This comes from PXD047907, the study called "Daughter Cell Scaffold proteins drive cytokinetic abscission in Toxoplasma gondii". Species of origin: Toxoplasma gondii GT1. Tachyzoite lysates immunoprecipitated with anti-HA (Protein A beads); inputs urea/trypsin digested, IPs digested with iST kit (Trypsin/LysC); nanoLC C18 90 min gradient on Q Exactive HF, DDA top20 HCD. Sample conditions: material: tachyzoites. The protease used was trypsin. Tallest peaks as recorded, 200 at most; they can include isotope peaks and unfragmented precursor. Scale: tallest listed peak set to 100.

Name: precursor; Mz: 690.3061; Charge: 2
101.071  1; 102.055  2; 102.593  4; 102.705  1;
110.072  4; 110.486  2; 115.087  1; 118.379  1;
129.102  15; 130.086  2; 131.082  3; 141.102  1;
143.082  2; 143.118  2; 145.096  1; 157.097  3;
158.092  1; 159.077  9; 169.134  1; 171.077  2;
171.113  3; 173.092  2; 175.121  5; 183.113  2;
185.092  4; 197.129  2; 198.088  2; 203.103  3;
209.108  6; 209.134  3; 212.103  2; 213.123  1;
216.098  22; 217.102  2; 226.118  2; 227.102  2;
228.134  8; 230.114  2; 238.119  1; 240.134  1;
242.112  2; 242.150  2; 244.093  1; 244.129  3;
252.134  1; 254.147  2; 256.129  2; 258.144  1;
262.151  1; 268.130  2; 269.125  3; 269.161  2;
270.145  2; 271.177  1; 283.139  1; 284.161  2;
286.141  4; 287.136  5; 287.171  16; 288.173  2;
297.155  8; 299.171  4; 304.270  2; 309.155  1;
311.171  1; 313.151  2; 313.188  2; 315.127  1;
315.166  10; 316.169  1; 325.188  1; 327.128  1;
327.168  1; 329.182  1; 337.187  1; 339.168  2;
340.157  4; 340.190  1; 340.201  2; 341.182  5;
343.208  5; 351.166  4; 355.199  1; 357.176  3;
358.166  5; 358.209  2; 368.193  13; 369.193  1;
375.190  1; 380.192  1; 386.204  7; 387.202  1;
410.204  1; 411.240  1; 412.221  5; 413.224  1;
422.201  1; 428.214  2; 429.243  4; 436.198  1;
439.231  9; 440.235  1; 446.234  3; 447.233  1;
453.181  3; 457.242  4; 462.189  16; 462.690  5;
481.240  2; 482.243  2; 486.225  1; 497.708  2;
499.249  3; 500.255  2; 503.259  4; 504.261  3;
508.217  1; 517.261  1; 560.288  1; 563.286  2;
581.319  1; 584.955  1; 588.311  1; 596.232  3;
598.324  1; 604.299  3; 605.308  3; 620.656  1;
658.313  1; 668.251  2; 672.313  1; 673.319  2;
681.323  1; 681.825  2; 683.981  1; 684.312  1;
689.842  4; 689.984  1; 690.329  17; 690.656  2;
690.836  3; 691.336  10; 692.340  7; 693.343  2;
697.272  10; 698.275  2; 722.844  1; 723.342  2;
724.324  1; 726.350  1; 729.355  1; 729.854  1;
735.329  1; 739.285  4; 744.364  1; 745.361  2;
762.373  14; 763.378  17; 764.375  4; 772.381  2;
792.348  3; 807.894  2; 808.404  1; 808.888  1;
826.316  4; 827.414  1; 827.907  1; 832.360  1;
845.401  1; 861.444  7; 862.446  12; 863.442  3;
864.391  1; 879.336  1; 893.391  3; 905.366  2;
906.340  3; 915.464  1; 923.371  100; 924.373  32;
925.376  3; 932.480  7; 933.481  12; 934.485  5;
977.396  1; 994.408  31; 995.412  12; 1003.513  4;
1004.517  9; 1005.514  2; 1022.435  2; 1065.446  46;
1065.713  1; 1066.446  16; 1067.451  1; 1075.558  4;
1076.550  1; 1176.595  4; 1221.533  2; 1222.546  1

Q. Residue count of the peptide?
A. Length: 13 residues.

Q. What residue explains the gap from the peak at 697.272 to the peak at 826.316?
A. The gap is 129.044, which matches glutamate (E), residue mass 129.043.

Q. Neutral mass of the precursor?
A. Computed: 1378.598 Da. Method: (m/z − 1.00728) × 2.

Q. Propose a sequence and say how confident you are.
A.
- SAGVAAPETC(+57.02)C(+57.02)TR | confident, 99%

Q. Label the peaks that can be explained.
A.
immonium E	102.055
internal AA-CO	115.087
internal GV-CO	129.102
a_2	131.082
internal AA	143.082
internal VA-CO	143.118
internal GV	157.097
y_1-NH3	158.092
b_2	159.077
internal VA	171.113
y_1	175.121
b_3-H2O	198.088
b_3	216.098
b_3 iso1	217.102
internal PE	227.102
internal AGV	228.134
internal AAP	240.134
internal VAA	242.150
a_4	287.171
a_4 iso1	288.173
b_4-H2O	297.155
internal AGVA	299.171
b_4	315.166
b_4 iso1	316.169
a_5	358.209
b_5-H2O	368.193
b_5-H2O iso1	369.193
b_5	386.204
a_6	429.243
y_3	436.198
b_6-H2O	439.231
b_6-H2O iso1	440.235
y_7-H2O^2	453.181
b_6	457.242
y_7^2	462.189
y_7^2 iso1	462.690
y_8^2	497.708
y_4	596.232
y_5	697.272
y_5 iso1	698.275
y_6	826.316
y_7-H2O	905.366
y_7-NH3	906.340
y_7	923.371
y_7 iso1	924.373
y_7 iso2	925.376
y_8	994.408
y_8 iso1	995.412
y_9	1065.446
y_9 iso1	1066.446
y_9 iso2	1067.451
y_11	1221.533
y_11 iso1	1222.546
Probably mixed in: TTTAAAVASTGPSSR, charge 2, m/z 689.35; its peaks: b_2 203.103, y_2 262.151, b_4 375.190, y_4 446.234, y_5 503.259, b_6 517.261, y_7 691.336, y_8 762.373, y_9 861.444, y_10 932.480, y_11 1003.513